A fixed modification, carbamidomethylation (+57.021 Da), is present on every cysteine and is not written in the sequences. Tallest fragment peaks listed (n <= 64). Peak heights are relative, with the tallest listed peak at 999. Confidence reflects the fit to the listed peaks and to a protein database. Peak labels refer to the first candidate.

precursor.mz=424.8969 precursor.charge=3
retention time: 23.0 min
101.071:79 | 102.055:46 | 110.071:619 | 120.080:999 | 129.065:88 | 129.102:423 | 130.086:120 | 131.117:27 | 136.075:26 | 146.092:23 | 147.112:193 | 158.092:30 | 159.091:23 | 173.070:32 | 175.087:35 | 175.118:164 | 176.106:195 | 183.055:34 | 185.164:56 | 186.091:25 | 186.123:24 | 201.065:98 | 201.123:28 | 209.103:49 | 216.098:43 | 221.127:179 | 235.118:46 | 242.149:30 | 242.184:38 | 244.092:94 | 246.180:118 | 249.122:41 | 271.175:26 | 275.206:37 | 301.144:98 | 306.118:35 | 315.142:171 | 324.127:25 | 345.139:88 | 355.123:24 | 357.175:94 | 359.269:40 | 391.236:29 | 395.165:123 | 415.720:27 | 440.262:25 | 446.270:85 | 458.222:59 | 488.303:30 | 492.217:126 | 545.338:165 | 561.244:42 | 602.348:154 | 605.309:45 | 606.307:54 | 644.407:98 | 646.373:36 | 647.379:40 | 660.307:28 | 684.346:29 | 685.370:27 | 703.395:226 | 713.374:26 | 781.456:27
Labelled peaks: 175.12 = y1, 446.27 = y4, 545.34 = y5, 644.41 = y6, 781.46 = y7, 391.24 = y7^2, 209.10 = b2, 324.13 = b3, 395.17 = b4, 492.22 = b5, 315.14 = b6^2, 158.09 = y1-17, 271.18 = y2-17, 306.12 = b3-18, 110.07 = immonium H
Proposed sequence: HADAPHVVASLR
ID confidence: 99%
Mods: none
Error: -3.6 ppm
Backbone bonds with an ion: 8 of 11
Source protein: Putative Sugar nucleotidyltransferase (NITMOv2_0604, A0A0K2G7Y4)

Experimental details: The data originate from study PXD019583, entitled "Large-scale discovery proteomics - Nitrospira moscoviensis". Source organism: Nitrospira moscoviensis. Recorded for this sample: run type: fraction series; strain: M-1; genome: NZ_CP011801.1; material: cells; medium: NOB mineral salts medium with nitrite; setting: membrane bioreactor, steady state; extract: soluble protein fraction, high pH reversed-phase fractionated; fraction: high pH fraction 3. Protein digestion was performed with trypsin. Data acquired on Q Exactive.